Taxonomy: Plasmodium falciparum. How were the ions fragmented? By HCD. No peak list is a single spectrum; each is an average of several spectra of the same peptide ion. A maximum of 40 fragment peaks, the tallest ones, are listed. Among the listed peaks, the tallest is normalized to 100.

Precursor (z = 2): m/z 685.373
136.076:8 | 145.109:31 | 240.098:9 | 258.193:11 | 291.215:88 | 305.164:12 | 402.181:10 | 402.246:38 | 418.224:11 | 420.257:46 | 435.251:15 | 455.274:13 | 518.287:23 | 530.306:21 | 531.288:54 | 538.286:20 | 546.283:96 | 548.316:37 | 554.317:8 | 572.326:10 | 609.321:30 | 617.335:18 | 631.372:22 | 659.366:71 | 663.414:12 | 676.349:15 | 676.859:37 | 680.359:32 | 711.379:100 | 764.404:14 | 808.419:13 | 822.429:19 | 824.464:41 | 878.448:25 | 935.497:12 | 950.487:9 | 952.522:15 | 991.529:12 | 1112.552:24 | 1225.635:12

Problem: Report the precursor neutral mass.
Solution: The expression (m/z − 1.00728) × 2 evaluates to 1368.731 Da.

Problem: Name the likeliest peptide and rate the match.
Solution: [iTRAQ4plex]-IC[Carbamidomethyl]QLYQEK[iTRAQ4plex] - 0.99

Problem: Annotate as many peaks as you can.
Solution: 136.076 is imm. Y; 145.109 is whole tag; 258.193 is b1; 291.215 is y1; 402.181 is internal C[Carbamidomethyl]QL; 402.246 is y2-H2O; 418.224 is b2; 420.257 is y2; 518.287 is a3; 530.306 is y3-H2O; 531.288 is y3-NH3; 546.283 is b3; 548.316 is y3; 631.372 is a4; 659.366 is b4; 676.859 is parent-NH3++; 711.379 is y4; 822.429 is b5; 824.464 is y5; 935.497 is y6-NH3; 950.487 is b6; 952.522 is y6; 1112.552 is y7